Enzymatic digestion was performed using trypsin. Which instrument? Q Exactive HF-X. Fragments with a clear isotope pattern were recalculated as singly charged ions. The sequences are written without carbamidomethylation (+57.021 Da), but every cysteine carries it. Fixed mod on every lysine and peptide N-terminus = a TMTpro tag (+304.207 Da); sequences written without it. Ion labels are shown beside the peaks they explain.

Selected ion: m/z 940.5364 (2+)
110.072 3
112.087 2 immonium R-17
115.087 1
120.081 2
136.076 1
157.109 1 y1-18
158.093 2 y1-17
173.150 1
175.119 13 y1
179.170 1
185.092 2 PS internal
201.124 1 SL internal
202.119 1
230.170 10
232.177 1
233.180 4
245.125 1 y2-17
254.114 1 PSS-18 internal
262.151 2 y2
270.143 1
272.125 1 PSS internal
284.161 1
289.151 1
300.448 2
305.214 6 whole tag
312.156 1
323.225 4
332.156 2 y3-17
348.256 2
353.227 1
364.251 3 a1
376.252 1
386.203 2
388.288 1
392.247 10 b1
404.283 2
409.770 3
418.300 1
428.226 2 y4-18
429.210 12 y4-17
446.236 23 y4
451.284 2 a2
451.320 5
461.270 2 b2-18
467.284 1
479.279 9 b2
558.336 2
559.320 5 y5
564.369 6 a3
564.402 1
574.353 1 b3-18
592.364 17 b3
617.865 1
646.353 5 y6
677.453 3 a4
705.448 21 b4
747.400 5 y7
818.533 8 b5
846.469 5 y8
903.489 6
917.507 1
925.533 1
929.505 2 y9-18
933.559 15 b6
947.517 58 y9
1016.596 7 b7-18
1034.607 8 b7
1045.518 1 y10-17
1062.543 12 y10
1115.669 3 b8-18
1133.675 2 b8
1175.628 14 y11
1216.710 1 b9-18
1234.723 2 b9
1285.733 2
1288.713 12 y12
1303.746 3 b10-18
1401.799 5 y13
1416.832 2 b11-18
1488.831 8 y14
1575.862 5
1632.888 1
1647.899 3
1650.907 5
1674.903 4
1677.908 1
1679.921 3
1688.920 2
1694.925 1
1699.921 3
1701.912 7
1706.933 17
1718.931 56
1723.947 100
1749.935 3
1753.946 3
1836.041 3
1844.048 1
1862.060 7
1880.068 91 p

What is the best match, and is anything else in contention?
SSLLLDTVTSIPSSR (near certain)

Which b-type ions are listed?
b1, b2, b3, b4, b5, b6, b7, b8 and b9.

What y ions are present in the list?
y1, y2, y4, y5, y6, y7, y8, y9, y10, y11, y12, y13 and y14.